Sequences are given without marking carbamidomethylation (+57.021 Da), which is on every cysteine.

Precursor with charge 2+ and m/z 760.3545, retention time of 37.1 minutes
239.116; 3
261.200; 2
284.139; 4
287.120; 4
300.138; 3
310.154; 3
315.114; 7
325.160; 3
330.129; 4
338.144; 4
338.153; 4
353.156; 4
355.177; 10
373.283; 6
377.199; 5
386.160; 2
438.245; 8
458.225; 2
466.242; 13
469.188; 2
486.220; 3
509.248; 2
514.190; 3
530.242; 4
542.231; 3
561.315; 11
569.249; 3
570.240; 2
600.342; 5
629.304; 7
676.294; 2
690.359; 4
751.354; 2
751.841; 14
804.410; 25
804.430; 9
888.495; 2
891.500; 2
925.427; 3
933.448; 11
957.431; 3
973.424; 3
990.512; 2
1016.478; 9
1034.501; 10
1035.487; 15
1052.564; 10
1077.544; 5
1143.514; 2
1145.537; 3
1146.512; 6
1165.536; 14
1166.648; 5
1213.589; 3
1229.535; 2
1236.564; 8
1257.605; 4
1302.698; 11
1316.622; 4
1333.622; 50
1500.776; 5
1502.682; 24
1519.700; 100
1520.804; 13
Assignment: WPAMTENEALAMR (firm, 99%)
Modifications: none
Elemental formula: C65H102N18O20S2
Error: -1.0 ppm
Explained intensity: 56%
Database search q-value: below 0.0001
Protein: Toxin protein module HipA (CCNA_00482, A0A0H3C5Z1)
Organism: Caulobacter vibrioides
Neutral mass: 1518.694 Da
Order taken from the database: A9-L10, A11-R13
Labelled peaks:
precursor	1519.700
y12	1333.622
y7	804.410
y10	1165.536
precursor-NH3²⁺	751.841
y8	933.448
y5	561.315
y9	1034.501
b3	355.177
y9-H2O	1016.478
y11	1236.564
y3	377.199
b2	284.139
y12-NH3	1316.622
y6	690.359
b5-H2O	569.249
PAM internal	300.138
b4	486.220
b10	1143.514
precursor-H2O²⁺	751.354
y8-H2O²⁺	458.225

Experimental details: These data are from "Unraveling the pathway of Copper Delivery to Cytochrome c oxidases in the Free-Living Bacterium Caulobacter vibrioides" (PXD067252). The sample derives from Caulobacter vibrioides NA1000. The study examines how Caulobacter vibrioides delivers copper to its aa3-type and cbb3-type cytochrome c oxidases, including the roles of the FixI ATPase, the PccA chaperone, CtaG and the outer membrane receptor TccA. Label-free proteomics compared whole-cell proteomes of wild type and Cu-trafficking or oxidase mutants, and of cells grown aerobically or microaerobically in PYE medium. Recorded for this sample: strain: NA1000; material: whole cells. The sample was digested using trypsin. Acquired on timsTOF Pro.